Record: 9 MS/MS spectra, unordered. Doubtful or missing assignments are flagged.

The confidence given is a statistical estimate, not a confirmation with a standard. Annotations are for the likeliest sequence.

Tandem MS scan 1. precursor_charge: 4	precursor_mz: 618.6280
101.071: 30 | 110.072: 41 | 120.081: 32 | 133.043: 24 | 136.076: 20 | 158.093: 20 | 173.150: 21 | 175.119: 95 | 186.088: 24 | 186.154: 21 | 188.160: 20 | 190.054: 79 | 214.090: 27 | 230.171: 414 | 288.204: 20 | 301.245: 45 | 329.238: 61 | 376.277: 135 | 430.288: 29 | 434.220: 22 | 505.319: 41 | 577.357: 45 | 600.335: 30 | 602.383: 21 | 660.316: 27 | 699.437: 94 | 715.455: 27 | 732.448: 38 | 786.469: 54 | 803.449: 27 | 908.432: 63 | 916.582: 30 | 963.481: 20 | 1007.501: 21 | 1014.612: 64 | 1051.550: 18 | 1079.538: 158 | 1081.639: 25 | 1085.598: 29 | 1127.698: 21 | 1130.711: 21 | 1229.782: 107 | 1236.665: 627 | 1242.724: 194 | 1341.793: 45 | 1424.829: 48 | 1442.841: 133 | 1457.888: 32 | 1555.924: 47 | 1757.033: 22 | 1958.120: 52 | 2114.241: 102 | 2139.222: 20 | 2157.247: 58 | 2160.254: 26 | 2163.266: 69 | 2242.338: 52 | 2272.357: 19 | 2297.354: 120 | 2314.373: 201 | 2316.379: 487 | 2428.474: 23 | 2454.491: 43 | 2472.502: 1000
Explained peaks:
- 376.28: y1
- 916.58: y6
- 1130.71: y8
- 1229.78: y9
- 1457.89: y11
- 600.34: b5
- 1014.61: b7
- 1127.70: b8
- 1242.72: b9
- 1341.79: b10
- 1442.84: b11
- 1555.92: b12
- 602.38: y3-NH3
- 699.44: y4-NH3
- 786.47: y5-NH3
- 1424.83: b11-H2O
- 186.09: AGG internal
- 101.07: immonium Q
- 230.17: cleaved tag
Best candidate: [TMT6plex]-GAGGQGK[TMT6plex]LDVTILSPSRK[TMT6plex]
Match probability: 99%
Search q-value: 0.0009

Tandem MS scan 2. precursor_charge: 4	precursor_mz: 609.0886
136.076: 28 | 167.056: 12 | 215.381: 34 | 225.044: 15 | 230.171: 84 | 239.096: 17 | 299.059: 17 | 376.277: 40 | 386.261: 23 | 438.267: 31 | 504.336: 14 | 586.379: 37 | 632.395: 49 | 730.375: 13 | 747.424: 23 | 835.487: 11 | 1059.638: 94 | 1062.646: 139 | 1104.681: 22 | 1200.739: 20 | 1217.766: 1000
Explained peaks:
- 376.28: y1
- 504.34: y2
- 438.27: b2
- 730.38: b4
- 136.08: immonium Y
- 230.17: cleaved tag
Best candidate: [TMT6plex]-AHYEAEIK[TMT6plex]NSQEAQK[TMT6plex]
Match probability: 90%
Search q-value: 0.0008

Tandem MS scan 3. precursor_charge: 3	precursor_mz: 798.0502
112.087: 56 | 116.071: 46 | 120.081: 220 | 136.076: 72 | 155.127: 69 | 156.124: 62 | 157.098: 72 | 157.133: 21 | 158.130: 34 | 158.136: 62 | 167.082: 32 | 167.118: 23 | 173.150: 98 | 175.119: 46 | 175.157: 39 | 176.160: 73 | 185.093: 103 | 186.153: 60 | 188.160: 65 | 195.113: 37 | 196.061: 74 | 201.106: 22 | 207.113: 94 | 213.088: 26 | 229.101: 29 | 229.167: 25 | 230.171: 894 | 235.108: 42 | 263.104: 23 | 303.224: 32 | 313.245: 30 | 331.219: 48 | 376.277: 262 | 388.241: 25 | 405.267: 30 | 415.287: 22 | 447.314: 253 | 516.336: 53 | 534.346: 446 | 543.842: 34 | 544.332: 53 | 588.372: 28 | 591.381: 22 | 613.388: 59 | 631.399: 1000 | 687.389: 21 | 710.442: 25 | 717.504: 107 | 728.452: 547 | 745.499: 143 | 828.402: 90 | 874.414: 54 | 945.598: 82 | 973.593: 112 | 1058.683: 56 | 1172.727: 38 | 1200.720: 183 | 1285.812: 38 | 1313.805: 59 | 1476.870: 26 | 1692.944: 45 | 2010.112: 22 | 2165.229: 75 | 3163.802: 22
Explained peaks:
- 175.12: y1
- 828.40: y7
- 874.41: b6
- 112.09: immonium R-NH3
- 136.08: immonium Y
- 230.17: cleaved tag
Best candidate: [TMT6plex]-AENNSEVGASGYGVPGPTWDR
Match probability: 60%
Next best: something else [40%]

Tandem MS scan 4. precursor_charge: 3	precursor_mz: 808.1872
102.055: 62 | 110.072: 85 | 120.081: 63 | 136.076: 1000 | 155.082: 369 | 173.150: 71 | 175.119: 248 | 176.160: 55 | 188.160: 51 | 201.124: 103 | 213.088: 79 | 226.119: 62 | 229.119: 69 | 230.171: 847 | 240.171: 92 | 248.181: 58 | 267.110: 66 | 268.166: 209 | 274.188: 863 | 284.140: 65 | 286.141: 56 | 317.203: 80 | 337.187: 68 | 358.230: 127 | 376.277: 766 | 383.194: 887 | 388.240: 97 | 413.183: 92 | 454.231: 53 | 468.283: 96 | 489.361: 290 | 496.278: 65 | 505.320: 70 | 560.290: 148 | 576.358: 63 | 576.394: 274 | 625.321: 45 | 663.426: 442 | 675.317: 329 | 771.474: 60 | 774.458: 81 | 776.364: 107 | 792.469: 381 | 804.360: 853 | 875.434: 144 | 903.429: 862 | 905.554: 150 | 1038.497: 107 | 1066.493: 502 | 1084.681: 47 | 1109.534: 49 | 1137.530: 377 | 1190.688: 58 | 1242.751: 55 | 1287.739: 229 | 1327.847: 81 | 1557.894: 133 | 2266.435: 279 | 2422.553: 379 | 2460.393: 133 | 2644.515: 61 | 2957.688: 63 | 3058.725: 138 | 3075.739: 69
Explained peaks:
- 376.28: y1
- 576.39: y3
- 2422.55: precursor
- 102.06: immonium E
- 120.08: immonium F
- 230.17: cleaved tag
Best candidate: [TMT6plex]-ALSLLK[TMT6plex]K[TMT6plex]EFELSK[TMT6plex]
Match probability: 55%
Next best: something else [45%]

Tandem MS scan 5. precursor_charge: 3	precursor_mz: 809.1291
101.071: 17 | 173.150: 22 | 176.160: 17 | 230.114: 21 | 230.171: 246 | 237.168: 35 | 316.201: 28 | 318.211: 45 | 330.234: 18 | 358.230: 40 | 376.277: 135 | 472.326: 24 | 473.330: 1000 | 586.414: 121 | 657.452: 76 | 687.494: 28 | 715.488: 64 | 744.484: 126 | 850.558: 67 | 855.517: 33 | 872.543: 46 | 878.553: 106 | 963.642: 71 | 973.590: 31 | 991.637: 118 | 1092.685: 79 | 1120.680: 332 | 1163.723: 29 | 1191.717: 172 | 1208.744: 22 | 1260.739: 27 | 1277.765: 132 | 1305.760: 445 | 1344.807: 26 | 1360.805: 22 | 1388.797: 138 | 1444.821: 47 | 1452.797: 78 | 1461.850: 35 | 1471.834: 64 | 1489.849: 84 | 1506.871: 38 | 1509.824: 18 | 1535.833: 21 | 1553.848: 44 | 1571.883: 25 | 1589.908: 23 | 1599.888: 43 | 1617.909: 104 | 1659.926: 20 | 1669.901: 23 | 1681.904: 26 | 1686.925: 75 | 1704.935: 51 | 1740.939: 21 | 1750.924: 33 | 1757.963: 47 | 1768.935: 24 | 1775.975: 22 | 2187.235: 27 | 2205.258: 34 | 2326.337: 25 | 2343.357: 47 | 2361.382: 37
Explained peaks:
- 376.28: y1
- 473.33: y2
- 237.17: y2++
- 586.41: y3
- 657.45: y4
- 744.48: y5
- 872.54: y6
- 973.59: y7
- 358.23: b1
- 715.49: b2
- 878.55: b3
- 991.64: b4
- 1120.68: b5
- 1191.72: b6
- 1305.76: b7
- 1452.80: b8
- 1553.85: b9
- 1681.90: b10
- 1768.94: b11
- 855.52: y6-NH3
- 1388.80: b8-CH4SO
- 1489.85: b9-CH4SO
- 1535.83: b9-H2O
- 1617.91: b10-CH4SO
- 1704.94: b11-CH4SO
- 1750.92: b11-H2O
- 1775.98: b12-CH4SO
- 330.23: a1
- 687.49: a2
- 850.56: a3
- 963.64: a4
- 1092.69: a5
- 1163.72: a6
- 1277.77: a7
- 1740.94: a11
- 230.11: TQ internal
- 101.07: immonium Q
- 230.17: cleaved tag
Best candidate: [TMT6plex]-QK[TMT6plex]YLEANM[Oxidation]TQSALPK[TMT6plex]
Match probability: 99%
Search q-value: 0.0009

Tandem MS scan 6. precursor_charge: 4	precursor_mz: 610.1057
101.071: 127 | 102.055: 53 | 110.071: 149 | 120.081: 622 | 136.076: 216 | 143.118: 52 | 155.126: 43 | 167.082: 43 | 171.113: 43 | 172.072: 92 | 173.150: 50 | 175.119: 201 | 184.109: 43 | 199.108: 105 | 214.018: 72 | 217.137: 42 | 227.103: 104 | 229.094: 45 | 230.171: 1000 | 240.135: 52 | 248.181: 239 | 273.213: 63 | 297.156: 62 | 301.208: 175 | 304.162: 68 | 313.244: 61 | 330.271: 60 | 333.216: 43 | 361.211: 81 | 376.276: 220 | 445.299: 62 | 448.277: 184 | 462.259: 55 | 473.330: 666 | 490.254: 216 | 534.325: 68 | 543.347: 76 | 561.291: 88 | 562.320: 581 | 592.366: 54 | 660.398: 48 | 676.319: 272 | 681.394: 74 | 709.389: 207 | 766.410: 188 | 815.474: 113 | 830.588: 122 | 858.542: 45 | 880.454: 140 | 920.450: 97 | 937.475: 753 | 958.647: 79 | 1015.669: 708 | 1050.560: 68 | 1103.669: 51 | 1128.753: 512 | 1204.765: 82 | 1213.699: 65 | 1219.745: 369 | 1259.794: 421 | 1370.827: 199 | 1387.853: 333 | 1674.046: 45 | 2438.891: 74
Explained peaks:
- 376.28: y1
- 473.33: y2
- 830.59: y3
- 958.65: y4
- 1015.67: y5
- 1128.75: y6
- 1259.79: y7
- 1387.85: y8
- 301.21: b1
- 448.28: b2
- 562.32: b3
- 709.39: b4
- 766.41: b5
- 880.45: b6
- 937.48: b7
- 1050.56: b8
- 1370.83: y8-NH3
- 920.45: b7-NH3
- 273.21: a1
- 534.33: a3
- 681.39: a4
- 143.12: GL-CO internal
- 171.11: GL internal
- 172.07: GN internal
- 229.09: GNG internal
- 543.35: GQK[TMT6plex] internal
- 101.07: immonium Q
- 120.08: immonium F
- 230.17: cleaved tag
Best candidate: [TMT6plex]-AFNFGNGLQMLGQK[TMT6plex]PK[TMT6plex]
Match probability: 99%
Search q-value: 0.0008

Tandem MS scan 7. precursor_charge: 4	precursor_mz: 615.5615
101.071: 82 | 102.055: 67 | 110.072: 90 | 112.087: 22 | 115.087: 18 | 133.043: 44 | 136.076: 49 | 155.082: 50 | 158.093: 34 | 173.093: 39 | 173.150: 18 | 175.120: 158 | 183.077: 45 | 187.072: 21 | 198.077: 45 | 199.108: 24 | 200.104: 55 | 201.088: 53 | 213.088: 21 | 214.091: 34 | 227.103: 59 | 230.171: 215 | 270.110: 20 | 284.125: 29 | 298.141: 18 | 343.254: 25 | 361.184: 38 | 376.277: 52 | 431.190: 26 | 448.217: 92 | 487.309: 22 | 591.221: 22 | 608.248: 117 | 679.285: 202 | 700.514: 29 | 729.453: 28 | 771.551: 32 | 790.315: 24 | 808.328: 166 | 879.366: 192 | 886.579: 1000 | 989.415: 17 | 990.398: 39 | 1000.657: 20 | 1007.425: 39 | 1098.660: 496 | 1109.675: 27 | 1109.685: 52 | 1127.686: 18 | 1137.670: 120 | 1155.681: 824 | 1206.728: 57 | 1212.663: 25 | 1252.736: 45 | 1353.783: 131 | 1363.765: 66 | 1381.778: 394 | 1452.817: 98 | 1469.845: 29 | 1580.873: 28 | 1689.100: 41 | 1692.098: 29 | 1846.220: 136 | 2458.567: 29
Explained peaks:
- 175.12: y1
- 361.18: y3
- 448.22: y4
- 608.25: y5
- 679.29: y6
- 808.33: y7
- 879.37: y8
- 1007.43: y9
- 343.25: b1
- 700.51: b2
- 771.55: b3
- 886.58: b4
- 1098.66: b6
- 1155.68: b7
- 1252.74: b8
- 1381.78: b9
- 1452.82: b10
- 1580.87: b11
- 158.09: y1-NH3
- 431.19: y4-NH3
- 591.22: y5-NH3
- 790.32: y7-H2O
- 989.42: y9-H2O
- 990.40: y9-NH3
- 1137.67: b7-H2O
- 1363.77: b9-H2O
- 1127.69: a7
- 1353.78: a9
- 155.08: GP internal
- 173.09: EA-CO internal
- 183.08: EA-H2O internal
- 187.07: AD internal
- 199.11: PE-CO internal
- 200.10: AQ internal
- 201.09: EA internal
- 213.09: DP internal
- 227.10: PE internal
- 270.11: PDG internal
- 284.13: ADP internal
- 298.14: PEA internal
- 101.07: immonium Q
- 102.06: immonium E
- 112.09: immonium R-NH3
- 133.04: immonium C(cam)
- 230.17: cleaved tag
Best candidate: [TMT6plex]-IK[TMT6plex]ADPDGPEAQAEAC[Carbamidomethyl]SGER
Match probability: 99%
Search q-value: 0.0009

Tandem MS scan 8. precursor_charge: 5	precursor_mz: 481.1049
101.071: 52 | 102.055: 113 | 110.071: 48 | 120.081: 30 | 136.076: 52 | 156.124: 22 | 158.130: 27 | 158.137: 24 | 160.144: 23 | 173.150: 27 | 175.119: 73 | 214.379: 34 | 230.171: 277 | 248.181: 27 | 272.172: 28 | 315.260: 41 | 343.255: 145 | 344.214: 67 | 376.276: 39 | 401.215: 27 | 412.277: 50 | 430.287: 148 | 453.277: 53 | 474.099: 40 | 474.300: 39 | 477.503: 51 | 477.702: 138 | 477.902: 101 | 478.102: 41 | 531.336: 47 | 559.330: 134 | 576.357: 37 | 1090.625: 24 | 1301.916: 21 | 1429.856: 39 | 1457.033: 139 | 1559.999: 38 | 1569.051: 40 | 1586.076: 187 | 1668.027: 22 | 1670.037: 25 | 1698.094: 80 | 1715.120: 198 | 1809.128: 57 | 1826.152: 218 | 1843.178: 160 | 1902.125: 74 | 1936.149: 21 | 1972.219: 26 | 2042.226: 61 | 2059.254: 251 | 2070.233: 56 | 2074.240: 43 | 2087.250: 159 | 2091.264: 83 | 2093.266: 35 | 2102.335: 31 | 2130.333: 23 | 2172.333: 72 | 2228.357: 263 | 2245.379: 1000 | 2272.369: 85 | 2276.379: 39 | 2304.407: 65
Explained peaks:
- 175.12: y1
- 272.17: y2
- 1457.03: y6
- 1586.08: y7
- 1715.12: y8
- 1843.18: y9
- 1972.22: y10
- 2059.25: y11
- 343.26: b1
- 430.29: b2
- 559.33: b3
- 2130.33: b10
- 1569.05: y7-NH3
- 1698.09: y8-NH3
- 1826.15: y9-NH3
- 2042.23: y11-NH3
- 412.28: b2-H2O
- 315.26: a1
- 531.34: a3
- 2102.34: a10
- 477.50: precursor-H2O^5
- 477.70: precursor-NH3^5
- 101.07: immonium Q
- 102.06: immonium E
- 230.17: cleaved tag
- 477.90: precursor-NH3^5 M+1
- 478.10: precursor-NH3^5 M+2
Best candidate: [TMT6plex]-LSEQEELK[TMT6plex]K[TMT6plex]K[TMT6plex]PR
Match probability: 99%
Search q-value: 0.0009

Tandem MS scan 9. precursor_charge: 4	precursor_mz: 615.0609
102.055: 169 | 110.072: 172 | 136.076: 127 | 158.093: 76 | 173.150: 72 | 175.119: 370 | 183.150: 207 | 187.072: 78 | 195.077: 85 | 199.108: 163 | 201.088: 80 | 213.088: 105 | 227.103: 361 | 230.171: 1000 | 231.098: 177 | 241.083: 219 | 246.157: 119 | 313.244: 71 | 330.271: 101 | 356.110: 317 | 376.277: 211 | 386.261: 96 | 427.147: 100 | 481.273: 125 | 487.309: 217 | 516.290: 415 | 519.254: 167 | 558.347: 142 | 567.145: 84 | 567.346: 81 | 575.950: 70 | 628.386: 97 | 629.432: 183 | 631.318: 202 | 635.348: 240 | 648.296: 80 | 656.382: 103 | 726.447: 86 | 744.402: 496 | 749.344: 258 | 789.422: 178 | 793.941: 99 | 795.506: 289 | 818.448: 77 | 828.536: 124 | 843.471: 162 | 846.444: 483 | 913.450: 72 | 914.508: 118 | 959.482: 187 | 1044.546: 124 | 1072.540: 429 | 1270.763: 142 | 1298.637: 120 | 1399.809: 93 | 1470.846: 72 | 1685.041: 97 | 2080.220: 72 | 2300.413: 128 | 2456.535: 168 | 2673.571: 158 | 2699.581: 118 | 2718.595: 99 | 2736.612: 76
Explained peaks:
- 175.12: y1
- 246.16: y2
- 519.25: y5
- 648.30: y6
- 749.34: y7
- 959.48: y9
- 481.27: b3
- 635.35: b5
- 789.42: b7
- 846.44: b8
- 1072.54: b10
- 1298.64: b12
- 158.09: y1-NH3
- 818.45: a8
- 1044.55: a10
- 102.06: immonium E
- 110.07: immonium H
- 230.17: cleaved tag
Best candidate: [TMT6plex]-HGGPGPGGPEPELSPITEGSEAR
Match probability: 99%
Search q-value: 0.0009

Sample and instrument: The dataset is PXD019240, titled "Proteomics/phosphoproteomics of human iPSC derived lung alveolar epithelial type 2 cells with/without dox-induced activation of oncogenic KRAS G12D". The sample material stems from Homo sapiens. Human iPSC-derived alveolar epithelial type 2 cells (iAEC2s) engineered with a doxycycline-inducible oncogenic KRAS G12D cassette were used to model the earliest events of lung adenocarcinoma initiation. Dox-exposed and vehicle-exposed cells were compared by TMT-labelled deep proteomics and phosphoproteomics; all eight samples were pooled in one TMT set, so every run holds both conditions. Protein digestion was performed with trypsin. The peptides were measured on Q Exactive HF-X. Fragments with a clear isotope pattern were recalculated as singly charged ions.